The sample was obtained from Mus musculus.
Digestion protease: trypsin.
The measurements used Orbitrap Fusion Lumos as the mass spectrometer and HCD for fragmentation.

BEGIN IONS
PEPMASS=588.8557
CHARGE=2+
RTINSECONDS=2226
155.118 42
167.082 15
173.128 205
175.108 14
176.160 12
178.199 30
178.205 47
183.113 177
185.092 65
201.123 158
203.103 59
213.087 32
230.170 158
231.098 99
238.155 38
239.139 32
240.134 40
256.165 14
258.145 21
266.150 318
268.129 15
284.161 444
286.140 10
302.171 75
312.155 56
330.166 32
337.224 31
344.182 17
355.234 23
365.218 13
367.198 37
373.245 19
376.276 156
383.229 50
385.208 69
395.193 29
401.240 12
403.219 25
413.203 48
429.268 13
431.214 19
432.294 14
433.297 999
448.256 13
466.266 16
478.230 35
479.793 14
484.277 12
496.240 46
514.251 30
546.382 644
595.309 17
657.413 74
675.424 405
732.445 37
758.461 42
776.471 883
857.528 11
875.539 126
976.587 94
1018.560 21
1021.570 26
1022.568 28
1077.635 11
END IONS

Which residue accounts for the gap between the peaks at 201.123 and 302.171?
Between the peaks lies a gap of 101.048, matching threonine (T), for which the residue mass is 101.048.

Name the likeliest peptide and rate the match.
- VTTVTEIGK[TMT6plex], 99%

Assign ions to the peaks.
a2 173.128; internal TT-CO 175.108; b2-H2O 183.113; internal TT-H2O 185.092; b2 201.123; internal TT 203.103; internal TE-H2O 213.087; cleaved tag 230.170; internal TE 231.098; b3-H2O 284.161; b3 302.171; internal VTE-H2O 312.155; internal VTE 330.166; internal TEI 344.182; a4 373.245; y1 376.276; b4-H2O 383.229; b4 401.240; internal TTVT 403.219; y6-H2O 2+ 429.268; internal TVTE 431.214; y2 433.297; y7-H2O 2+ 479.793; b5-H2O 484.277; y3 546.382; y4-H2O 657.413; y4 675.424; y5-H2O 758.461; y5 776.471; y6-H2O 857.528; y6 875.539; y7 976.587; y8 1077.635

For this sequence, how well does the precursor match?
We calculate m/z 588.8555, so the error is +0.3 ppm.

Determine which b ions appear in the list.
b2, b3 and b4.

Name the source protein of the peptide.
Coatomer subunit alpha (Copa, Q8CIE6), residues 1203 to 1211.